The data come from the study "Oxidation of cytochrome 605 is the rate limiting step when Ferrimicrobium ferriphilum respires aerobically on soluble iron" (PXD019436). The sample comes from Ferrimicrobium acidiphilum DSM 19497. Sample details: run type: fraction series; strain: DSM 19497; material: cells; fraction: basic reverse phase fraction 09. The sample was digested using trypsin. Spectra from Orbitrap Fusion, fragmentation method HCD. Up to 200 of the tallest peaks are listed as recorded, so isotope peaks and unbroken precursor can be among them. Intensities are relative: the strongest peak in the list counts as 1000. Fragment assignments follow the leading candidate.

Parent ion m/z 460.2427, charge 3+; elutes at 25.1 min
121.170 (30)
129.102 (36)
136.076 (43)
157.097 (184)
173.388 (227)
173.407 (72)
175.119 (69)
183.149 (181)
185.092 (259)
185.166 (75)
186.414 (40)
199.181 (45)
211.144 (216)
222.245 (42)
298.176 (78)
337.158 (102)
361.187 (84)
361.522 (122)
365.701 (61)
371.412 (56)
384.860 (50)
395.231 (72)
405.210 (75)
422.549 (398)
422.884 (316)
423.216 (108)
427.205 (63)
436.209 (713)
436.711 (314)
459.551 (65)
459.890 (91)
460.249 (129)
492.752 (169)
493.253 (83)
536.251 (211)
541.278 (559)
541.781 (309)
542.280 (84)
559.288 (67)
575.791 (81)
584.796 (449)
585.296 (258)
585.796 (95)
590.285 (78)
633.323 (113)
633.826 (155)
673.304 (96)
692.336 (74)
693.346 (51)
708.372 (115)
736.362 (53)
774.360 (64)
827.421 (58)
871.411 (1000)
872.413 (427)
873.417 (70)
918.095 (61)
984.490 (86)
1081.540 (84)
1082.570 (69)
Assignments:
mz,ion
157.097,internal PS-CO
175.119,y(1)
183.149,a(2)
185.092,internal PS
211.144,b(2)
298.176,b(3)
337.158,y(5)++
361.187,y(9)+++
395.231,b(4)
405.210,y(3)
422.549,y(11)+++
422.884,y(11)+++ isotope
423.216,y(11)+++ 2nd isotope
427.205,y(7)-H2O++
436.209,y(7)++
436.711,y(7)++ isotope
492.752,y(8)++
493.253,y(8)++ isotope
536.251,y(4)
541.278,y(9)++
541.781,y(9)++ isotope
542.280,y(9)++ 2nd isotope
575.791,y(10)-H2O++
584.796,y(10)++
585.296,y(10)++ isotope
585.796,y(10)++ 2nd isotope
633.323,y(11)++
633.826,y(11)++ isotope
673.304,y(5)
774.360,y(6)
871.411,y(7)
872.413,y(7) isotope
873.417,y(7) 2nd isotope
984.490,y(8)
1081.540,y(9)
Best match: IPSPLPTHMTER (0.99)
Molecular formula: C60H99N17O18S; Theoretical neutral mass: 1377.7075 Da; Precursor error: -0.9 ppm; Bonds covered: 10 of 11; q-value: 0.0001; Protein match: Serine/threonine phosphatase stp (stp2, A0A0D8FTE3); Position in protein: 266-277; Organism: Ferrimicrobium acidiphilum; Residues whose order the peaks leave open: T10-E11